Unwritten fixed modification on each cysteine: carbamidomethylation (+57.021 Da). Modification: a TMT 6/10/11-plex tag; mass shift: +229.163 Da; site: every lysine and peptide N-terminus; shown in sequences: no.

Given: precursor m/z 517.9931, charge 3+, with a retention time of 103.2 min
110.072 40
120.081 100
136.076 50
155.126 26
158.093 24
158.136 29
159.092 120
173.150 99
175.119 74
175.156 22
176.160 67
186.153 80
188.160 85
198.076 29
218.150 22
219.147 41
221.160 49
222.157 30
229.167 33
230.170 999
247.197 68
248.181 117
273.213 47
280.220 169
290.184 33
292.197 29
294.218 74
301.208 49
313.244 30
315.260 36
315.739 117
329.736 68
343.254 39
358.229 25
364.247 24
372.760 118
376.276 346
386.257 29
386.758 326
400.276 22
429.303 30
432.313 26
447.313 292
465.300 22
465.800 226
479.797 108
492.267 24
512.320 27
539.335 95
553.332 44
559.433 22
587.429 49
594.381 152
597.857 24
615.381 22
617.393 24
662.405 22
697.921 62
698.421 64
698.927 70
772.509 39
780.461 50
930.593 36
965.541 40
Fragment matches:
376.276	y1
447.313	y2
594.381	y3
780.461	y4
965.541	y6
587.429	b1
294.218	b1²⁺
329.736	b2²⁺
772.509	b3
386.758	b3²⁺
479.797	b4²⁺
553.332	b5²⁺
429.303	y2-H2O
559.433	a1
512.320	p-NH3³⁺
120.081	immonium F
159.092	immonium W
230.170	intact tag
Sequences that fit:
1. KANWFAK - 0.99
PTMs: only the fixed ones
Molecular formula: C66[13C]12H121N14[15N]3O15
Calculated mass: 1550.9542 Da
Precursor error: +2.1 ppm
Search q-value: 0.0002
Species: Emiliania huxleyi
Precursor neutral mass: 1550.957 Da
Order taken from the database: none

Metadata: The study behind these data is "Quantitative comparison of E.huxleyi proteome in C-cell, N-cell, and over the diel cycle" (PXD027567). Sampled organism(s): Emiliania huxleyi. Digestion of the proteins employed trypsin. Which instrument and fragmentation? Q Exactive HF and HCD.